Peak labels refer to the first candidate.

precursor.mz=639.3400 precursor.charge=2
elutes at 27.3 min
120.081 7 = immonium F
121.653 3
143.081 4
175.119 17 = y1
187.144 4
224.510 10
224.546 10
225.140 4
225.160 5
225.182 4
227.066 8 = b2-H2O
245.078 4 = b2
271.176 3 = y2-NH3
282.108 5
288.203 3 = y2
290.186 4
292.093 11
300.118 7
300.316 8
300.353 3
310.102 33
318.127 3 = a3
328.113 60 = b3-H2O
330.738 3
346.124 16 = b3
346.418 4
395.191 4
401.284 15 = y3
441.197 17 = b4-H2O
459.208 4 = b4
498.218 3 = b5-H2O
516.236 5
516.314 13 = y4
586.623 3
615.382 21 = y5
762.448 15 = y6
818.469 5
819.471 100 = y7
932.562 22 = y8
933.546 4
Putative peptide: (fo)-ESTLGFVDLLR (confidence 0.85); else ES(fo)TLGFVDLLR (confidence 0.05)
Too few site-determining ions to place the modification firmly.
Modifications: formylation on the N-terminus; Elemental formula: C57H92N14O19; Calculated monoisotopic mass: 1276.6663 Da; Intensity explained: 70%; Bond coverage: 9 of 10; Neutral mass: 1276.665 Da; Stretches of unproven order: E1-S2

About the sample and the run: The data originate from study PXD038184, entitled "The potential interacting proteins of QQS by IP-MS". The sample comes from Arabidopsis thaliana. Recorded for this sample: material: anthers; time: flower stage 12-15; extract: immunoprecipitate. Digestion was done with trypsin. Acquisition: HCD on LTQ.